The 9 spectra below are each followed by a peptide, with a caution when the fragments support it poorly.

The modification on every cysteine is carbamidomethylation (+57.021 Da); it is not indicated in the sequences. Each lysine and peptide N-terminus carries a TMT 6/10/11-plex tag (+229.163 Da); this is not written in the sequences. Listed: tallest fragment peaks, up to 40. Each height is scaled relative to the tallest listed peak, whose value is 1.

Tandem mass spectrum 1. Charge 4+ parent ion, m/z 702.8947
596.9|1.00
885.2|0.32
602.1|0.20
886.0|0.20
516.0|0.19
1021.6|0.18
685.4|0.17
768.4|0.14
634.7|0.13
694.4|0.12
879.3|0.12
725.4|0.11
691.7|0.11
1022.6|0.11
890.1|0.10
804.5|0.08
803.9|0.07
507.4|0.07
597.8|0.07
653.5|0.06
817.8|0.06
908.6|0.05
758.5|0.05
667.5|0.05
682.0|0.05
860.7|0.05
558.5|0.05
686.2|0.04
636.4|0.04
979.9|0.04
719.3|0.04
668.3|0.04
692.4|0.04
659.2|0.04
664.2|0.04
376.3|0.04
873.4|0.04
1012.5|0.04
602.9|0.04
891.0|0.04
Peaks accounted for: 376.3 = y(1)+ | 507.4 = y(2)+ | 636.4 = y(3)+ | 908.6 = y(6)+ | 1021.6 = y(7)+ | 890.1 = y(12)++ | 516.0 = b(6)++ | 602.1 = b(8)++ | 596.9 = b(11)+++ | 634.7 = b(12)+++ | 979.9 = b(13)++ | 691.7 = b(14)+++ | 725.4 = b(15)+++ | 768.4 = b(16)+++ | 886.0 = b(11)-H2O++ or b(11)-NH3++ | 1022.6 = y(7)+ isotope
Best match: KGAAEDGDKLDIGNTEMK
Estimated confidence: 99%

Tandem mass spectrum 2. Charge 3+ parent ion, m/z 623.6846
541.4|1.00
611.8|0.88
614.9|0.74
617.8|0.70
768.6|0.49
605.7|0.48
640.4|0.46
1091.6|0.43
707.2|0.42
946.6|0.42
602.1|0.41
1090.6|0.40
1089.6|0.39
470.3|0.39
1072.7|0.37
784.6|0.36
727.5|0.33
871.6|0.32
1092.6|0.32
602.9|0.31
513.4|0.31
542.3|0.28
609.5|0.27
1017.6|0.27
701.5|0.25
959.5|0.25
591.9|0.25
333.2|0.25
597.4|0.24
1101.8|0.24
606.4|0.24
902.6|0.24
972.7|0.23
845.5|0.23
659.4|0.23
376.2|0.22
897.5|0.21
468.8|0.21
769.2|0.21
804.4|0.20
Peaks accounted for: 333.2 = y(3)+ | 470.3 = y(4)+ | 541.4 = y(5)+ | 640.4 = y(6)+ | 768.6 = y(7)+ | 897.5 = y(8)+ | 707.2 = y(14)++ | 513.4 = b(3)+ | 727.5 = b(5)+ | 784.6 = b(6)+ | 871.6 = b(7)+ | 972.7 = b(8)+ | 1101.8 = b(9)+ | 769.2 = b(13)++ | 804.4 = b(14)++ | 609.5 = b(4)-NH3+ | 606.4 = b(10)-H2O++ | 617.8 = precursor-H2O+++ | 542.3 = y(5)+ isotope
Best match: LLGLTGSTEQVAHASR
Estimated confidence: 99%

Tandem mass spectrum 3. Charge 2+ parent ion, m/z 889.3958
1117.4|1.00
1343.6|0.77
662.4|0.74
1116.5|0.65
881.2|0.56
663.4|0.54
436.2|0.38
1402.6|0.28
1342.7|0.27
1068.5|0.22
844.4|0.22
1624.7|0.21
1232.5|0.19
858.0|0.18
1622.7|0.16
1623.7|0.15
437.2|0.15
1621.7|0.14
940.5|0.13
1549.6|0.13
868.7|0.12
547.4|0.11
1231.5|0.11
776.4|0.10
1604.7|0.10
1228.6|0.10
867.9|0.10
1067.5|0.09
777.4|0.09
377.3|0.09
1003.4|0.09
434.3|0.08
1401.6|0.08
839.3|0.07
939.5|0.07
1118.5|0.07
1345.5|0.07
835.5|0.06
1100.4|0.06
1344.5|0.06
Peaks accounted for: 436.2 = y(3)+ | 839.3 = y(6)+ | 1116.5 = y(8)+ | 1231.5 = y(9)+ | 1401.6 = y(11)+ | 377.3 = b(1)+ | 434.3 = b(2)+ | 547.4 = b(3)+ | 662.4 = b(4)+ | 776.4 = b(5)+ | 939.5 = b(6)+ | 1067.5 = b(7)+ | 1342.7 = b(9)+ | 437.2 = y(3)+ isotope
Best match: FGLDNYQCDCTR
Estimated confidence: 99%

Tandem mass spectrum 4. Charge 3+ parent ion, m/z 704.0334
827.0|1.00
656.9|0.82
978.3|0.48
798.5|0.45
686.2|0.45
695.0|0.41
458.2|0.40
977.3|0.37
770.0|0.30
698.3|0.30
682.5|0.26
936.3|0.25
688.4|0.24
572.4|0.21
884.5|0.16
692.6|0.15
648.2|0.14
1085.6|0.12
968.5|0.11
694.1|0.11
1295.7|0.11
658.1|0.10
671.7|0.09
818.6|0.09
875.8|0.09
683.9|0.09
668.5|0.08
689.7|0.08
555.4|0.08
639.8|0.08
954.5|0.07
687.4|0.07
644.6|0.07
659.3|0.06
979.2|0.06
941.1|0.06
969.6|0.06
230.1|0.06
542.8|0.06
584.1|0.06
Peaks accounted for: 688.4 = y(6)+ | 656.9 = y(12)++ | 770.0 = y(14)++ | 827.0 = y(15)++ | 458.2 = b(2)+ | 572.4 = b(3)+ | 798.5 = b(5)+ | 968.5 = b(16)++ | 1085.6 = y(10)-NH3+ | 542.8 = y(10)-H2O++ | 1295.7 = y(12)-NH3+ | 875.8 = y(16)-H2O++ | 555.4 = b(3)-NH3+ | 648.2 = y(12)-H2O++ or y(12)-NH3++ | 884.5 = y(16)++ or y(8)-NH3+ | 698.3 = precursor-H2O+++
Best match: LDNPEPISNGRPQSNSR
Estimated confidence: 90%

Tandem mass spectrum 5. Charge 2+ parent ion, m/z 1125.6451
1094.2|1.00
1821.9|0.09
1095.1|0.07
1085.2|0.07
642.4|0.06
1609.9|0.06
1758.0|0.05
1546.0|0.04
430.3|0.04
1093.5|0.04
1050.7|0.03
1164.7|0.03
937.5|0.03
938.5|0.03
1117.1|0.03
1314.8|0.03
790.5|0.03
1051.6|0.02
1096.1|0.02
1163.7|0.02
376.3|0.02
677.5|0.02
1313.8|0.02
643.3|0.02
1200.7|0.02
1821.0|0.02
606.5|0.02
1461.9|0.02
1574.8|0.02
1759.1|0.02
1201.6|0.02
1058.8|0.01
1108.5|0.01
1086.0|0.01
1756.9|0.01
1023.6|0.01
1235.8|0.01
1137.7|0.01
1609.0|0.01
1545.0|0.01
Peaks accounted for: 376.3 = y(1)+ | 677.5 = y(4)+ | 790.5 = y(5)+ | 937.5 = y(6)+ | 1050.7 = y(7)+ | 1163.7 = y(8)+ | 430.3 = b(2)+ | 642.4 = b(4)+ | 1200.7 = b(9)+ | 1313.8 = b(10)+ | 1546.0 = a(12)+ | 643.3 = b(4)+ isotope | 1051.6 = y(7)+ isotope | 1201.6 = b(9)+ isotope
Best match: SIPDAM(ox)NLILFLATEK
Estimated confidence: 90%

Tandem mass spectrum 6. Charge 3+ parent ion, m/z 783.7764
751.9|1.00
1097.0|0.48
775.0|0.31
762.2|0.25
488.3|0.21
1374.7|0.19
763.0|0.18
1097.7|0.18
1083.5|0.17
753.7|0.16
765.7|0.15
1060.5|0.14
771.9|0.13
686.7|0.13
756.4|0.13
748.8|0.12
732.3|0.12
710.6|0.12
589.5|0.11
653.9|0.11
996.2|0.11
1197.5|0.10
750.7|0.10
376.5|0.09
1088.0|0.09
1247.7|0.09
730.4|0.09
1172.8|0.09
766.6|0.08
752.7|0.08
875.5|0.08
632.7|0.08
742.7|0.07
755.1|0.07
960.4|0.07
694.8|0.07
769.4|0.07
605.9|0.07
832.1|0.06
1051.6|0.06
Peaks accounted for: 376.5 = y(1)+ | 488.3 = y(4)++ | 589.5 = y(6)++ | 653.9 = y(7)++ | 832.1 = y(10)++ | 875.5 = y(11)++ | 960.4 = y(13)++ | 996.2 = y(14)++ | 1172.8 = b(9)+ | 1374.7 = b(11)+ | 769.4 = b(6)-NH3+
Best match: EAAVSVQEESDLEKK
Estimated confidence: 90%

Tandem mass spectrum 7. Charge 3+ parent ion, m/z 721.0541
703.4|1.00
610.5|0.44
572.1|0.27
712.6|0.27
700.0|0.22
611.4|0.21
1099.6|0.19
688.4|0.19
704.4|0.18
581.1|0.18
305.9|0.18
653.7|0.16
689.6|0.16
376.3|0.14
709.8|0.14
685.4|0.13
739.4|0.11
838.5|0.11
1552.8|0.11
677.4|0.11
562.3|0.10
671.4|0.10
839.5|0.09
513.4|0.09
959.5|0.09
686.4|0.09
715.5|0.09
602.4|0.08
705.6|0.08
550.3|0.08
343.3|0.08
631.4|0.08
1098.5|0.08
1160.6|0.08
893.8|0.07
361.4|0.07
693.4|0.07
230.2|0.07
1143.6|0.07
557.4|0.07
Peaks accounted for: 376.3 = y(1)+ | 513.4 = y(2)+ | 610.5 = y(3)+ | 305.9 = y(3)++ | 739.4 = y(4)+ | 838.5 = y(5)+ | 343.3 = b(1)+ | 557.4 = b(3)+ | 671.4 = b(4)+ | 959.5 = b(6)+ | 1160.6 = b(8)+ | 581.1 = b(8)++ | 893.8 = b(13)++ | 361.4 = y(4)-H2O++ | 1143.6 = b(8)-NH3+ | 611.4 = y(3)+ isotope
Best match: LTLNCQNSYVEPHK
Estimated confidence: 99%

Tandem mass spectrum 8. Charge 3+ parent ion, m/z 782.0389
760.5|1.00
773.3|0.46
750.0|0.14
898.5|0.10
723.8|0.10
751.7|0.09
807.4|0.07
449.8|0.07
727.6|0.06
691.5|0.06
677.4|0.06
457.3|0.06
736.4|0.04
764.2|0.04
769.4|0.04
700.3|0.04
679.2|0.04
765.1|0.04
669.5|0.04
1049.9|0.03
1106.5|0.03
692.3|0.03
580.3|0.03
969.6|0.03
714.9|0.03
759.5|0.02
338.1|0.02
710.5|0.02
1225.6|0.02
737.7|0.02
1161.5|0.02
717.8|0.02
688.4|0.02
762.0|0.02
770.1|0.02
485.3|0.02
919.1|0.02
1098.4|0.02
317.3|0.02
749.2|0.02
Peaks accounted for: 317.3 = y(3)+ | 898.5 = y(9)+ | 449.8 = y(9)++ | 969.6 = y(10)+ | 769.4 = y(16)++ | 807.4 = b(6)+ | 723.8 = b(13)++ | 669.5 = y(7)-NH3+ | 760.5 = y(16)-H2O++ | 714.9 = b(13)-H2O++
Best match: ASTASCPPASSEAPDGPTNAAR
Estimated confidence: 60%

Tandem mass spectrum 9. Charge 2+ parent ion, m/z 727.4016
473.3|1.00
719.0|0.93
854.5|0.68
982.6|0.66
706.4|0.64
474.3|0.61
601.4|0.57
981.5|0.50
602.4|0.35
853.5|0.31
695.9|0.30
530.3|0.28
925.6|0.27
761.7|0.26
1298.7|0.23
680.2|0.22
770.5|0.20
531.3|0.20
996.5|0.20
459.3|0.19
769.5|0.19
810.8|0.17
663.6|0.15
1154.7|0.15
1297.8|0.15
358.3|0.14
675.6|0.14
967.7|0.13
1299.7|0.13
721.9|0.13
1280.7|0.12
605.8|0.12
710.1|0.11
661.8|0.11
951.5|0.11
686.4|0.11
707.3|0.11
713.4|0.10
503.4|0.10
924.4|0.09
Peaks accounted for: 473.3 = y(5)+ | 853.5 = y(9)+ | 924.4 = y(10)+ | 358.3 = b(2)+ | 459.3 = b(3)+ | 530.3 = b(4)+ | 601.4 = b(5)+ | 769.5 = b(7)+ | 981.5 = b(9)+
Best match: AGTAAPAPDGLAGR
Estimated confidence: 90%

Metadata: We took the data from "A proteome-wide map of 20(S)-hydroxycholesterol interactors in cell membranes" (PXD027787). This one is from Mus musculus. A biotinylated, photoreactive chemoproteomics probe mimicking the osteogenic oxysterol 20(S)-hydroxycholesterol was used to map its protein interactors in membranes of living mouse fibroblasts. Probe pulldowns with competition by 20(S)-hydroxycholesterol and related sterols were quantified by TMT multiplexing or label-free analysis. Digestion enzyme: trypsin. Fragmented using CID. Low-resolution MS/MS; allow 0.5 m/z on fragment masses.